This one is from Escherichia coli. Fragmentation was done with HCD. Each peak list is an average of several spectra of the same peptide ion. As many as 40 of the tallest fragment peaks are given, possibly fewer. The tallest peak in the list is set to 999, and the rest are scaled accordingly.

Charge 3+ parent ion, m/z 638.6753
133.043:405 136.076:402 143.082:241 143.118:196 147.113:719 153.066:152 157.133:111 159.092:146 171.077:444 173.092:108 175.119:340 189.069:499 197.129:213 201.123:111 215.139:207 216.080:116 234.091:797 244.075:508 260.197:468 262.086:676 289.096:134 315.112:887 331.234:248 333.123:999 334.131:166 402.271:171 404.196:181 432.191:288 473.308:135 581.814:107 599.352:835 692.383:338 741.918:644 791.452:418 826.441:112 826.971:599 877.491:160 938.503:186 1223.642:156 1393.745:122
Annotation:
y1+	147.113
y2+	260.197
y3+	331.234
y4+	402.271
y5+	473.308
y12++	599.352
y14++	692.383
y15++	741.918
y16++	791.452
y17++	826.971
y18++	877.491
b2+	262.086
b3+	333.123
b4+	432.191
b2-H2O+	244.075
b3-H2O+	315.112
a1+	133.043
a2+	234.091
a4+	404.196
AA internal	143.082
TA internal	173.092
b3+ M+1	334.131
Proposed peptide: C(cam)TAVVADVRDPASVAAAIK
Match confidence: 99%
Elemental formula: C81H140N24O27S
Theoretical neutral mass: 1913.0040 Da
Explained intensity: 73%
Source protein: Oxidoreductase UcpA (ucpA, P37440)